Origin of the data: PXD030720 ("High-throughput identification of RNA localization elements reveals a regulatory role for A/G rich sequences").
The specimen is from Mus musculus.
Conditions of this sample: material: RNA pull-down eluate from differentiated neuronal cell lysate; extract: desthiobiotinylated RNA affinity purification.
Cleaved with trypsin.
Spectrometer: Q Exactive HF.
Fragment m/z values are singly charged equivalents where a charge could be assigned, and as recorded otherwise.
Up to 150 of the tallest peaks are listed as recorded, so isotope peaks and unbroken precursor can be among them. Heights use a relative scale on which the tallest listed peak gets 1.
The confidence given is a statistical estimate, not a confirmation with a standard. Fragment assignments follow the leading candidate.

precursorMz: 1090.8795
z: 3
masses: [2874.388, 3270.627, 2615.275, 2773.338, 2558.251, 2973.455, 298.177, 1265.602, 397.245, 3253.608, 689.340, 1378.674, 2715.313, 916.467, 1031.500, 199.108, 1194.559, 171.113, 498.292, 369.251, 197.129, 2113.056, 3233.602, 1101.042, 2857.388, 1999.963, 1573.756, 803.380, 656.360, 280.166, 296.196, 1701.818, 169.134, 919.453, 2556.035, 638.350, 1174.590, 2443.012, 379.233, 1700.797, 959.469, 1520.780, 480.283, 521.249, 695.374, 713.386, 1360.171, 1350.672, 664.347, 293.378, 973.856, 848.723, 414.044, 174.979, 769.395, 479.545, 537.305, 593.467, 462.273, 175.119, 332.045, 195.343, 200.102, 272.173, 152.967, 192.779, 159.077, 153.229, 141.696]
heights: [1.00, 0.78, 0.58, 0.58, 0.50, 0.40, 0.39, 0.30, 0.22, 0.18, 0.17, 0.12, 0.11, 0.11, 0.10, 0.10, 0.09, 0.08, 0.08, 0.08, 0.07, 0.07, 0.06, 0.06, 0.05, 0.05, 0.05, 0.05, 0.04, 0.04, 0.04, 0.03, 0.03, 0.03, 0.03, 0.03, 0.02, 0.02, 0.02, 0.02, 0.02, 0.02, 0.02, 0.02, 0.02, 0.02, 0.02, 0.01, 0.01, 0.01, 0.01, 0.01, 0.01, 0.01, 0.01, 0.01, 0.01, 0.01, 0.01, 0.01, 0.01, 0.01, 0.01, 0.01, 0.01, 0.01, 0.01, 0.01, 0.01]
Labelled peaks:
mz,ion
175.119,y1
521.249,y5
689.340,y7
803.380,y8
916.467,y9
1031.500,y10
1194.559,y11
1265.602,y12
1378.674,y13
1999.963,y19
2113.056,y20
2558.251,y24
2615.275,y25
2773.338,y27
2874.388,y28
2973.455,y29
199.108,b2
298.177,b3
397.245,b4
498.292,b5
656.360,b7
713.386,b8
280.166,b3-H2O
379.233,b4-H2O
480.283,b5-H2O
537.305,b6-H2O
638.350,b7-H2O
695.374,b8-H2O
171.113,a2
369.251,a4
3270.627,precursor
159.077,TG internal
169.134,PV-CO internal
197.129,PV internal
296.196,PVV internal
Best match: TPVVTGTGPNFSLGELQGHLAYDLNPASAGMR - 0.99
Share of listed intensity explained: 87%
Species: Mus musculus